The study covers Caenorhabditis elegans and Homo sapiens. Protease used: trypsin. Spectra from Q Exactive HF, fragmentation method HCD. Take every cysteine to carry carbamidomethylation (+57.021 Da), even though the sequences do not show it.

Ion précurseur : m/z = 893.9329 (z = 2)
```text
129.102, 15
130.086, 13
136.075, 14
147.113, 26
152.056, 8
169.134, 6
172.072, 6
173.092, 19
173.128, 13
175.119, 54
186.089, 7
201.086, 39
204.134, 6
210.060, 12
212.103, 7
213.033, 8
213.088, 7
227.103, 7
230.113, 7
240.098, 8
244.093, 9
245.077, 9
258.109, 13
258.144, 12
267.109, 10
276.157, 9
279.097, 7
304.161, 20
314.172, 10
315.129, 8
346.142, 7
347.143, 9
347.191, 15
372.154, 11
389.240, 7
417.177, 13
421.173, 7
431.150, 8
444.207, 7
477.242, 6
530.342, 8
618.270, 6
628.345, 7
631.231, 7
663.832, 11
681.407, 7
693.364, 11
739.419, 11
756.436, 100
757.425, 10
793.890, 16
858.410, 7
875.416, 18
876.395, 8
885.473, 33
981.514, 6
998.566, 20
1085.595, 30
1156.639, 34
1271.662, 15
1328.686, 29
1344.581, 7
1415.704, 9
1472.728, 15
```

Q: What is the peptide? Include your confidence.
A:
- AENGSGDASLEPENLRK (99%)

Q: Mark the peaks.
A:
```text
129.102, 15 y1-H2O
130.086, 13 y1-NH3
136.075, 14 ?
147.113, 26 y1
152.056, 8 ?
169.134, 6 ?
172.072, 6 internal-NG
173.092, 19 a2
173.128, 13 ?
175.119, 54 ?
186.089, 7 ?
201.086, 39 b2
204.134, 6 ?
210.060, 12 ?
212.103, 7 ?
213.033, 8 ?
213.088, 7 ?
227.103, 7 internal-EP
230.113, 7 ?
240.098, 8 ?
244.093, 9 internal-EN
245.077, 9 ?
258.109, 13 ?
258.144, 12 ?
267.109, 10 ?
276.157, 9 ?
279.097, 7 ?
304.161, 20 ?
314.172, 10 ?
315.129, 8 b3
346.142, 7 ?
347.143, 9 ?
347.191, 15 ?
372.154, 11 b4
389.240, 7 ?
417.177, 13 ?
421.173, 7 ?
431.150, 8 ?
444.207, 7 ?
477.242, 6 ?
530.342, 8 y4
618.270, 6 ?
628.345, 7 ?
631.231, 7 b7
663.832, 11 ?
681.407, 7 ?
693.364, 11 ?
739.419, 11 y6-NH3
756.436, 100 y6
757.425, 10 ?
793.890, 16 y15²⁺
858.410, 7 y16²⁺
875.416, 18 ?
876.395, 8 ?
885.473, 33 y7
981.514, 6 ?
998.566, 20 y8
1085.595, 30 y9
1156.639, 34 y10
1271.662, 15 y11
1328.686, 29 y12
1344.581, 7 ?
1415.704, 9 y13
1472.728, 15 y14
```

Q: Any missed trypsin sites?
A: 1, on the C-terminal side of R16.

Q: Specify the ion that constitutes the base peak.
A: m/z 756.436 = y6; the last 6 residues (PENLRK), charge 1+.

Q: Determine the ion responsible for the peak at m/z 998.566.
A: That's y8 at m/z 998.566, in other words the last 8 residues (LEPENLRK), charge 1+.

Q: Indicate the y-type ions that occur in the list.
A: y1, y4, y6, y7, y8, y9, y10, y11, y12, y13, y14, y15 and y16.